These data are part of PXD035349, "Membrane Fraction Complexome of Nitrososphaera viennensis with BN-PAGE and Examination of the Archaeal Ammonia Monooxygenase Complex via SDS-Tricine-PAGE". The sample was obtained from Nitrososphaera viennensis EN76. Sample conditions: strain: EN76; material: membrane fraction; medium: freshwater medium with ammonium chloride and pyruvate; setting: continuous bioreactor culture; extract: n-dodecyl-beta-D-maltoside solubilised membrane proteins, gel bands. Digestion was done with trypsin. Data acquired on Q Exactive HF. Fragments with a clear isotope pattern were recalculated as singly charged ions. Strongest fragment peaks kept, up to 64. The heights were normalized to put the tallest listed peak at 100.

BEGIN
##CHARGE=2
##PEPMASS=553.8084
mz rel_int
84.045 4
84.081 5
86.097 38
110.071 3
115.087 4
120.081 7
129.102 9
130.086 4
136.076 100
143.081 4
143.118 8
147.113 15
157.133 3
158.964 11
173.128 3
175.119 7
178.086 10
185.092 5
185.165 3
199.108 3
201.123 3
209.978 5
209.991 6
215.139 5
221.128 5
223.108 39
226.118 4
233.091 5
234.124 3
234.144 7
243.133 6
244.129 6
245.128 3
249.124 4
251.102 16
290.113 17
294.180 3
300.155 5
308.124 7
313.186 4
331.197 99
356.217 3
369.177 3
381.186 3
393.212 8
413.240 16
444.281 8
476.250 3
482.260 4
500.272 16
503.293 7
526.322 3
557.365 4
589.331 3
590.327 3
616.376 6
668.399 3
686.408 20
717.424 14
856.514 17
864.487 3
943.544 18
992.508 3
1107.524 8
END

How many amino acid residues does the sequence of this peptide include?
It has 10 residues.

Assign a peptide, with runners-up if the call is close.
- YSGIELIPSK: 99%

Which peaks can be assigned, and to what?
- 84.045: E-H2O immonium
- 84.081: K-NH3 immonium
- 86.097: L/I immonium
- 129.102: y1-H2O+
- 130.086: y1-NH3+
- 136.076: Y immonium
- 147.113: y1+
- 185.092: internal PS
- 215.139: internal IE-CO
- 223.108: a2+
- 233.091: b2-H2O+
- 234.144: y2+
- 243.133: internal IE
- 251.102: b2+
- 290.113: b3-H2O+
- 300.155: internal GIE
- 308.124: b3+
- 313.186: y3-H2O+
- 331.197: y3+
- 356.217: internal IEL
- 413.240: internal GIEL
- 444.281: y4+
- 557.365: y5+
- 668.399: y6-H2O+
- 686.408: y6+
- 856.514: y8+
- 943.544: y9+

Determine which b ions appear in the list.
b2 and b3.

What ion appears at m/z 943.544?
Ion y9+ is the peak at m/z 943.544: the last 9 residues (SGIELIPSK), charge 1+.

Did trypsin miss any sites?
No missed sites.